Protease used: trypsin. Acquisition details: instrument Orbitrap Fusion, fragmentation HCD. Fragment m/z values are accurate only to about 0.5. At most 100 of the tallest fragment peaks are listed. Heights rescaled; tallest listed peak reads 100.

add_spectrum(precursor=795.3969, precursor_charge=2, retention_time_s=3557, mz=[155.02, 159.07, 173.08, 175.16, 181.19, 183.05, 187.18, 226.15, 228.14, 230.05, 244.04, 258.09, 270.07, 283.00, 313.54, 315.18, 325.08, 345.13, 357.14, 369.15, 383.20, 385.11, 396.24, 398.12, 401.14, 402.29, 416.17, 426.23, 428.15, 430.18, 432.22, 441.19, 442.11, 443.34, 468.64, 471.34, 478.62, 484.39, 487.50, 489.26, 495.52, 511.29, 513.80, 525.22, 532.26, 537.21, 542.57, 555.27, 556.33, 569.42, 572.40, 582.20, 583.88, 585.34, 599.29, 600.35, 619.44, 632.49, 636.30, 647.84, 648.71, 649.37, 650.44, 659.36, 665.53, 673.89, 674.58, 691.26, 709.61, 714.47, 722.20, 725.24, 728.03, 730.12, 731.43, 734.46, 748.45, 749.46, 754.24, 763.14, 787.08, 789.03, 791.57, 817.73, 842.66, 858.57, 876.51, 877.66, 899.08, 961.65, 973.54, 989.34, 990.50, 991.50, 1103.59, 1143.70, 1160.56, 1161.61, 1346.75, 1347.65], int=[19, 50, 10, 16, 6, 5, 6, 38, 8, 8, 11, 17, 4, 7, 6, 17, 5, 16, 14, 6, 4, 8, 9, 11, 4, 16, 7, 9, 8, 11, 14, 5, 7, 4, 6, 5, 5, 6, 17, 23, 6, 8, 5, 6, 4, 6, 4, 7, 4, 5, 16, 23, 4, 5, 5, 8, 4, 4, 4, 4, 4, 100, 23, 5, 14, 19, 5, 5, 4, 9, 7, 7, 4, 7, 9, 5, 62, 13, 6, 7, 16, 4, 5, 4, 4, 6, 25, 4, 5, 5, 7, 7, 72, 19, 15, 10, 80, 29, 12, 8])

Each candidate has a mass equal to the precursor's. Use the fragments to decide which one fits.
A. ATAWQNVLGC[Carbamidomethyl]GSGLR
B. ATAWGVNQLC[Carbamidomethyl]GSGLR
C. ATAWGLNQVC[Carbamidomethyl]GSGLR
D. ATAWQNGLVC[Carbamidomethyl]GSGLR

Answer: C
Matched b and y ion counts: 12 for A, 14 for B, 21 for C and 14 for D.

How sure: 99%
Ion assignments: y6+ = 649.37, y11+ = 1160.56, y9+ = 990.50, y7+ = 748.45, Imm-W = 159.07, b3-H2O+ = 226.15, y11+ iso1 = 1161.61, y8+ = 876.51, y5+ = 489.26, b6-H2O+ = 582.20, y6+ iso1 = 650.44, y9+ iso1 = 991.50, y12++ = 673.89, b2-H2O+ = 155.02, a4+ = 402.29, y3+ = 345.13, y1+ = 175.16, y10+ = 1103.59, y4+ = 432.22, y7+ iso1 = 749.46, y12+ = 1346.75, b4+ = 430.18, b3+ = 244.04, b2+ = 173.08, b7+ = 714.47, y7-NH3+ = 731.43, b6+ = 600.35, y12+ iso1 = 1347.65, y9-NH3+ = 973.54, y5-H2O+ = 471.34, y8+ iso1 = 877.66